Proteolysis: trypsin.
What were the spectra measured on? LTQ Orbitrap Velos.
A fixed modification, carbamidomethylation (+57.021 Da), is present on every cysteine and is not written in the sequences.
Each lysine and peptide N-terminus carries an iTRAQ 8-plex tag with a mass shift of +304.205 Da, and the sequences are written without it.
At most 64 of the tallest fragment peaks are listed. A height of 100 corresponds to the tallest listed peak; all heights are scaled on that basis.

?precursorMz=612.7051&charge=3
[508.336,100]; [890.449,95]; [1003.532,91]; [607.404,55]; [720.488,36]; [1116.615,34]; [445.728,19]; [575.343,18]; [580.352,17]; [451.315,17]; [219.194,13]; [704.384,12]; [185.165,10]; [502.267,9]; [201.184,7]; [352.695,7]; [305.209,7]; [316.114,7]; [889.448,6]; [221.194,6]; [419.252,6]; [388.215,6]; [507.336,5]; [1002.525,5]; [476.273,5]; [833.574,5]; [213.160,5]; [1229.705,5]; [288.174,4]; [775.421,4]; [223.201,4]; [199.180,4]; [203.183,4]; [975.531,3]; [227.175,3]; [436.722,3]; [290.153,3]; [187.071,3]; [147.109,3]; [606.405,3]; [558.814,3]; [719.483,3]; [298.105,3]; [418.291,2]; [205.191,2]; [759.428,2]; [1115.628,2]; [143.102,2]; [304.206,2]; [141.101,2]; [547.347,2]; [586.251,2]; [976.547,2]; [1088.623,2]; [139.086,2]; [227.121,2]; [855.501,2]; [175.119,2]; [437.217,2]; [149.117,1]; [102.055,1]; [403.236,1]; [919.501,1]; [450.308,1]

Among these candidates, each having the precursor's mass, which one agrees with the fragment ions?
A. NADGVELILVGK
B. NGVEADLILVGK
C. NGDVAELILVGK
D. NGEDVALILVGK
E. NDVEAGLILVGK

B (NGVEADLILVGK).

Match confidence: very strong, 99%
Interpreted peaks:
y1: 451.315
y2: 508.336
y3: 607.404
y3(2+): 304.206
y4: 720.488
y5: 833.574
b1: 419.252
b2: 476.273
b3: 575.343
b4: 704.384
b5: 775.421
b6: 890.449
b7: 1003.532
b8: 1116.615
b9: 1229.705
a3: 547.347
a7: 975.531
a8: 1088.623
LV-CO internal: 185.165
AD internal: 187.071
LI-CO internal: 199.180
LV internal: 213.160
LI internal: 227.175
EAD internal: 316.114
imm(E): 102.055
tag ion: 305.209